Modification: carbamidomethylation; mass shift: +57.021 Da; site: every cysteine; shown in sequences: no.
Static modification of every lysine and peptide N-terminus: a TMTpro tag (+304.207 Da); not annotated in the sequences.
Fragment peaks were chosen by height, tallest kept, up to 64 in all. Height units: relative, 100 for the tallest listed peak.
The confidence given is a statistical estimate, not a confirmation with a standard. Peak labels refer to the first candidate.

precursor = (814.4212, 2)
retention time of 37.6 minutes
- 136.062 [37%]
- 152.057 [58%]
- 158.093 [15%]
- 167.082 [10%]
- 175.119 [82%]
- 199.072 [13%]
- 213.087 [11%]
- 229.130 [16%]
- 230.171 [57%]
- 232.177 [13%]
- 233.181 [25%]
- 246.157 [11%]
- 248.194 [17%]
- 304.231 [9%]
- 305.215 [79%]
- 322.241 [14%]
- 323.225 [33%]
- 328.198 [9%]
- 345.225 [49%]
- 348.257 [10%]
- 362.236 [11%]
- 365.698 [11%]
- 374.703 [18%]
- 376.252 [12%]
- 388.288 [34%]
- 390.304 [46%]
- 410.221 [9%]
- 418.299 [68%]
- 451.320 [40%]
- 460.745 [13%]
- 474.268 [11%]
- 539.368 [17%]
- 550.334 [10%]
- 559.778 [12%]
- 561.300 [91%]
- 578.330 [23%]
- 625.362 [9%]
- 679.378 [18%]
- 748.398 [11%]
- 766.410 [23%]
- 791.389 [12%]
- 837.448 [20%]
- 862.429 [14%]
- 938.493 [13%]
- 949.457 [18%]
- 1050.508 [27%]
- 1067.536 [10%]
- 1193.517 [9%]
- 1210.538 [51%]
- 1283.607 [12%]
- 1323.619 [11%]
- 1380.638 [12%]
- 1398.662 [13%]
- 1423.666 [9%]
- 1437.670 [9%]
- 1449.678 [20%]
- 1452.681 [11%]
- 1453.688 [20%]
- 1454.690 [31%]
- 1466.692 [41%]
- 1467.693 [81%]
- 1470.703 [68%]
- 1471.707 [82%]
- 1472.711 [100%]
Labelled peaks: y1 175.119, intact tag 305.215, b1 418.299, y11 1210.538, a1 390.304, y10 1050.508, b4 766.410, b2 578.330, b5 837.448, y9 949.457, b3 679.378, y1-NH3 158.093, y8 862.429, y7 791.389, b4-H2O 748.398, a2 550.334, y11-NH3 1193.517
Sequence: LCTSAAESEVTR (0.99)
Calculated mass: 1626.8208 Da
Precursor error: +4.3 ppm
Backbone bonds with an ion: 6 of 11
Protein match: Cytochrome b-c1 complex subunit 1, mitochondrial (Uqcrc1, Q3THM1)
Organism: Mus musculus
Order not shown by the fragments: A6-T11

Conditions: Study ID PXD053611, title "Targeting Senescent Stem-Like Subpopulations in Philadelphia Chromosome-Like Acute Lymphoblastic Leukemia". The biological material was derived from Mus musculus. Conditions of this sample: run type: fraction series; material: leukemia cells from xenograft; health: CRLF2-rearranged Ph-like B-cell acute lymphoblastic leukemia; treatment: ruxolitinib in vivo; extract: TiO2 phosphopeptide enrichment; mixed channels: ruxolitinib 0, 3, 7, 28, 56 days in two xenograft models; fraction: 12. The digesting enzyme was trypsin. The measurements used Q Exactive HF as the mass spectrometer and HCD for fragmentation.